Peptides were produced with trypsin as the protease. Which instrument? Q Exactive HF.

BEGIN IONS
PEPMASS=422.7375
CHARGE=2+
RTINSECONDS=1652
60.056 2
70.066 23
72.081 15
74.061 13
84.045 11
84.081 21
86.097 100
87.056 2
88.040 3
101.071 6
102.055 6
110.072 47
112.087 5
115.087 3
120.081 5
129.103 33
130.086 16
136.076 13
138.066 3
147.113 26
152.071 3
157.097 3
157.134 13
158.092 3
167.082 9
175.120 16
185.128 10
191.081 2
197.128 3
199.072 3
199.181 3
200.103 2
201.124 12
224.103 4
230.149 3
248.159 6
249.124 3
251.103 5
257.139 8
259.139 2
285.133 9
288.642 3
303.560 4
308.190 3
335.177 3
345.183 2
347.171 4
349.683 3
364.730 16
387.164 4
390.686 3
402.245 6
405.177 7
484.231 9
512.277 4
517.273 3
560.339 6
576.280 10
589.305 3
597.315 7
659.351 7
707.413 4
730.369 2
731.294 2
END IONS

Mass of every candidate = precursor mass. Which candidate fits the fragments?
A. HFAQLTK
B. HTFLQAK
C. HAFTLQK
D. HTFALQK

A
The counts of b and y ions that match are 8 for A, 4 for B, 3 for C and 4 for D.

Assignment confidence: fairly confident, 95%
Interpreted peaks:
m/z 74.061: imm T
m/z 84.045: imm Q-NH3
m/z 84.081: imm K-NH3
m/z 86.097: imm L/I
m/z 101.071: imm Q
m/z 110.072: imm H
m/z 120.081: imm F
m/z 129.103: y_1-H2O
m/z 130.086: y_1-NH3
m/z 147.113: y_1
m/z 200.103: internal AQ
m/z 230.149: y_2-H2O
m/z 248.159: y_2
m/z 257.139: a_2
m/z 285.133: b_2
m/z 347.171: internal FAQ
m/z 349.683: b_6^2
m/z 484.231: b_4
m/z 560.339: y_5
m/z 597.315: b_5
m/z 707.413: y_6